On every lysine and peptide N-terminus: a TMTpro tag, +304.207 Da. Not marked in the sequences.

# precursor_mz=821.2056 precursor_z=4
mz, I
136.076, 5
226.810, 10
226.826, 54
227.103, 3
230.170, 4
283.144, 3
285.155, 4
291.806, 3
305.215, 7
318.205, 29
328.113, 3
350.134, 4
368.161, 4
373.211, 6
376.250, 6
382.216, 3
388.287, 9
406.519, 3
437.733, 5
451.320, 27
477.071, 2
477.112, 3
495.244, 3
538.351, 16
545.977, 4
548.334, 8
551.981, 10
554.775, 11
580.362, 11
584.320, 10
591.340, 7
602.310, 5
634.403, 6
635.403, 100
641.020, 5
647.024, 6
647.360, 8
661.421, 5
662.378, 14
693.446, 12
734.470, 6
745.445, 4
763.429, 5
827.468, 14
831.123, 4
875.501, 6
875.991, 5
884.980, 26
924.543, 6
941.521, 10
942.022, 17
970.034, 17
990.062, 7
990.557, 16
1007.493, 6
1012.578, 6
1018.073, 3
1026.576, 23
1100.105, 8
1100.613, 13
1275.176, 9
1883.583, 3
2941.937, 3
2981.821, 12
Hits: {"AGASATEDTLKDLGLFYGEVPSK": "99%"}
Chemical formula: C129[13C]21H240N28[15N]6O46 | Monoisotopic mass: 3280.8013 Da | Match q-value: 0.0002 | From protein: Amine oxidase, flavin-containing (Bd2540, Q6MK71) | Location: 414-436 | Organism: Bdellovibrio bacteriovorus | Residues the ladder does not order: G2-S4, E7-D8, T9-K11, Y17-E19
Marked peaks: 136.076: imm Y, 305.215: intact tag, 318.205: y3++, 350.134: int. YGE, 368.161: int. FYG, 376.250: b1, 451.320: y1, 538.351: y2, 548.334: int. KD, 591.340: b4, 635.403: y3, 661.421: int. LKD, 662.378: b5, 734.470: y4, 763.429: b6, 827.468: b11++, 884.980: b12++, 941.521: b13++, 942.022: b13++ isotope, 970.034: b14++, 1007.493: b8, 1026.576: b15++, 1100.105: b16++, 1100.613: b16++ isotope

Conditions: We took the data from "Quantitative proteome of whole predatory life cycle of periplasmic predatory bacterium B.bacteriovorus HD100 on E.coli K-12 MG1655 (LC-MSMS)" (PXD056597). Source organism: Bdellovibrio bacteriovorus HD100. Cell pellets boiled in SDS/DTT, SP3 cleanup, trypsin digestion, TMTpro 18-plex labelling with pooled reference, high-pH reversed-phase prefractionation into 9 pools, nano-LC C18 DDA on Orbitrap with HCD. Sample conditions: strain: HD100 and K-12 MG1655; material: cell pellet; genotype: wild type; medium: Ca/HEPES buffer. The peptides result from digestion with trypsin. What were the spectra measured on? Orbitrap Fusion Lumos.